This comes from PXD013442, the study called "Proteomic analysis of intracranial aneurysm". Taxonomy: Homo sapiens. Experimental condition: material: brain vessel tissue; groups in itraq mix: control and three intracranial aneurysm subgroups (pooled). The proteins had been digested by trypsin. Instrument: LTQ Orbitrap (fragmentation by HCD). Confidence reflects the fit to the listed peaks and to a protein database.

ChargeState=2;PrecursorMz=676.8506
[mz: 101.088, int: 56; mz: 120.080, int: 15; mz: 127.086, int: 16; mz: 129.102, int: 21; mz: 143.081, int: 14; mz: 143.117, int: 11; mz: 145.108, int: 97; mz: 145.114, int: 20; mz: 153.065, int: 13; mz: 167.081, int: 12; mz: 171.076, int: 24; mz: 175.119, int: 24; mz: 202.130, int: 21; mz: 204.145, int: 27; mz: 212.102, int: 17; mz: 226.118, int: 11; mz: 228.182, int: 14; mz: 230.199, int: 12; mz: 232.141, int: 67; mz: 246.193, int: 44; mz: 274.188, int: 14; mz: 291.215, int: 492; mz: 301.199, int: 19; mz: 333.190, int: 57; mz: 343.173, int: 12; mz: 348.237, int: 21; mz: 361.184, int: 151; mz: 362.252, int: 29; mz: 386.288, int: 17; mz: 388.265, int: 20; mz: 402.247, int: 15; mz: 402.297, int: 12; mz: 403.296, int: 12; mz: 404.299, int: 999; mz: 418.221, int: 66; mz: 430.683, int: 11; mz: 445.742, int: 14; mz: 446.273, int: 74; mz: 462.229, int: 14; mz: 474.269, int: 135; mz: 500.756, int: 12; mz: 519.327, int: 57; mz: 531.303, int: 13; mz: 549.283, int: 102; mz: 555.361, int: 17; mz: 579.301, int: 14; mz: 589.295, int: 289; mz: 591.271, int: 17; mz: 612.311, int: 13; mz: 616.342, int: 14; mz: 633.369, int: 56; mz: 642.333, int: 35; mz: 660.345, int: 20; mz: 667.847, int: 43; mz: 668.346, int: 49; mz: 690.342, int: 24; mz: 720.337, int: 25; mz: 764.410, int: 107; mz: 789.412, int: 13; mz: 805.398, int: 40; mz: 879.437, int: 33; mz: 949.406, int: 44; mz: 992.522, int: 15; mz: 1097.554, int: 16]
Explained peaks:
291.215: y1+ +K[iTRAQ4plex]
404.299: y2+ +I
519.327: y3+ +D
633.369: y4+ +N
764.410: y5+ +M
879.437: y6+ +D
992.522: y7+ +I
232.141: b1+ +[iTRAQ4plex]-S
361.184: b2+ +E
474.269: b3+ +I
589.295: b4+ +D
720.337: b5+ +M
949.406: b7+ +ND
274.188: y1-NH3+
386.288: y2-H2O+
616.342: y4-NH3+
343.173: b2-H2O+
204.145: a1+
333.190: a2+
446.273: a3+
667.847: precursor-H2O++
668.346: precursor-NH3++
145.108: tag ion
Putative peptide: [iTRAQ4plex]-SEIDMNDIK[iTRAQ4plex] - confident
Molecular formula: C51[13C]6H97N13[15N]2O20S | Calculated mass: 1351.6897 Da | Intensity explained: 76% | Bonds covered: 8 of 8 | Protein: Annexin A1 (ANXA1, P04083) | Organism: Homo sapiens | Residues the ladder does not order: none